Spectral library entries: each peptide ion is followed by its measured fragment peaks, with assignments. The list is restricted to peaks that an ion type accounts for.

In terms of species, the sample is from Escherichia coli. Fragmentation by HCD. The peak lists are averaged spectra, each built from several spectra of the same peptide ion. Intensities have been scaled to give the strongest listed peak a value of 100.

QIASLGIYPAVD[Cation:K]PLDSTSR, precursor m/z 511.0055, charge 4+
136.0757 92 imm Y
175.1195 39 y1+
214.1558 30 a2+
242.1503 17 b2+
245.1256 16 y2-NH3+
258.1448 35 internal SLG
262.1521 21 y2+
363.2001 25 y3+
382.2097 20 b4-H2O+
383.1934 17 b4-NH3+
450.2314 100 y4+
547.2554 20 y5-H2O+
552.3151 63 b6-H2O+
565.2592 88 y5+
665.4022 27 b7-H2O+
679.8024 26 y12++
764.8520 18 y14++
765.3565 23 y14++ iso1
775.3957 81 y7+
Reliability: confident

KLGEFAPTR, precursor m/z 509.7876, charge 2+
101.1074 9 a1+
102.0549 8 imm E
112.0871 6 imm R-NH3
120.0808 19 imm F
158.0925 7 y1-NH3+
175.1192 39 y1+
214.1914 5 a2+
224.1761 7 b2-H2O+
225.1588 4 b2-NH3+
242.1870 6 b2+
259.1410 5 y2-NH3+
282.1813 6 b3-NH3+
334.1417 8 internal GEF
356.1932 35 y3-NH3+
373.2196 15 y3+
380.1949 7 y7-H2O++
427.2302 6 y4-NH3+
444.2582 11 y4+
591.3255 28 y5+
720.3641 7 y6+
777.3888 100 y7+
890.4742 67 y8+
Reliability: confident